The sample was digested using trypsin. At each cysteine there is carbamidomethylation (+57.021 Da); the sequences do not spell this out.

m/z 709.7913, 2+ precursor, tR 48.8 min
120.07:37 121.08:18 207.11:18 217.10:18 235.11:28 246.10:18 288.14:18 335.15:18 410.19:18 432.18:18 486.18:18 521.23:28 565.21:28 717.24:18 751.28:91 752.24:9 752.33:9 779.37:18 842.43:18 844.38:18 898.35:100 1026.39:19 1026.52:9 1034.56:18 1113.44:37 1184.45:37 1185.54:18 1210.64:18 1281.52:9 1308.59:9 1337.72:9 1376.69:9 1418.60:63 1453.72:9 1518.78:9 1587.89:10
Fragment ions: y2 +CR = 335.15; y4 +DD = 565.21; y5 +W = 751.28; y6 +F = 898.35; y7 +Q = 1026.39; y8 +S = 1113.44; y9 +A = 1184.45; b5 = 521.23; b2-18 = 217.10; b3-18 = 288.14; a2 = 207.11
Sequence: FSASQFWDDCR
ID confidence: confident, 99%
Modified residues: only the fixed ones
Molecular formula: C62H83N17O20S
Error: -2.9 ppm
Matched intensity: 48%
Bond coverage: 7 of 10
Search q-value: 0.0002
Order not fixed by the main ion series: F1-S2, C10-R11